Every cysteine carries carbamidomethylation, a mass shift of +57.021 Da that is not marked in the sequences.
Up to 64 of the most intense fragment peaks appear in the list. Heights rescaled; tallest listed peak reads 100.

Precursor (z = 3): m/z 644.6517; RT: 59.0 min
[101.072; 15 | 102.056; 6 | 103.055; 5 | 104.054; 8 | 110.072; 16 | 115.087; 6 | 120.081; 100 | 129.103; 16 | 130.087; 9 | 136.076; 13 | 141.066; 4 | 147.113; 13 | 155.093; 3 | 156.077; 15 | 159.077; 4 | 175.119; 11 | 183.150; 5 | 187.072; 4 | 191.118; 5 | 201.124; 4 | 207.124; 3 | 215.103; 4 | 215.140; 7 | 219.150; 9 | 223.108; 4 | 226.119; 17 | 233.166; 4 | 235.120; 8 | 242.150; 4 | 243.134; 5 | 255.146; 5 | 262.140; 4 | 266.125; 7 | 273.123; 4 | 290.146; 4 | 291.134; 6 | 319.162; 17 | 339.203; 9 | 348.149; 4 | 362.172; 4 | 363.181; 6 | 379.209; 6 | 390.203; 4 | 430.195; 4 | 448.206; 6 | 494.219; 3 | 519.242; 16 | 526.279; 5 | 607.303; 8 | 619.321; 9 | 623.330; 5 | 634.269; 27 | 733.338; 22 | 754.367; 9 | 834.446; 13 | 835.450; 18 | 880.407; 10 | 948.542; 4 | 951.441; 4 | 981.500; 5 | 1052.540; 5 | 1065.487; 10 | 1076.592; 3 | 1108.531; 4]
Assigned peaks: y1 +K at 147.11 | y2 +D at 262.14 | y3 +G at 319.16 | y4 +E at 448.21 | y5 +A at 519.24 | y6 +D at 634.27 | y7 +V at 733.34 | y8 +F at 880.41 | y9 +A at 951.44 | y11 +GG at 1065.49 | b4 at 494.22 | b5 +L at 607.30 | b6 +F at 754.37 | b9 +IGG at 981.50 | b10 +A at 1052.54 | y1-H2O at 129.10 | y1-NH3 at 130.09 | y4-H2O at 430.20 | b3-H2O at 348.15 | int(DA-CO) at 159.08 | int(DA) at 187.07 | int(PH-CO) at 207.12 | int(VD) at 215.10 | int(PH) at 235.12 | int(QL) at 242.15 | int(HQ) at 266.13 | int(FVD) at 362.17 | int(PHQ) at 363.18 | int(HQL) at 379.21 | int(HQLF) at 526.28 | int(PHQLF) at 623.33 | imm(Q) at 101.07 | imm(E) at 102.06 | imm(M) at 104.05 | imm(H) at 110.07 | imm(F) at 120.08
Candidate peptides:
1. MPHQLFIGGAFVDAEGDK (0.99)
Modifications: none | Precursor error: +4.4 ppm | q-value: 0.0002 | Protein match: 10-formyltetrahydrofolate dehydrogenase (ALDH1L1, H9H007) | Protein positions: 432-449 | Order not shown by the fragments: M1-Q4

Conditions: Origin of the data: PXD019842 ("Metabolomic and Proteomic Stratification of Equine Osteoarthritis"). The sample originates from Equus caballus. Synovial fluid treated with hyaluronidase and filtered; native or ProteoMiner-depleted; trypsin (plus Lys-C for depleted) digestion; nanoLC Q Exactive, 60, 90 or 120 min gradients. The sample: material: synovial fluid; extract: ProteoMiner depleted. The digest was prepared with trypsin. Measured on Q Exactive.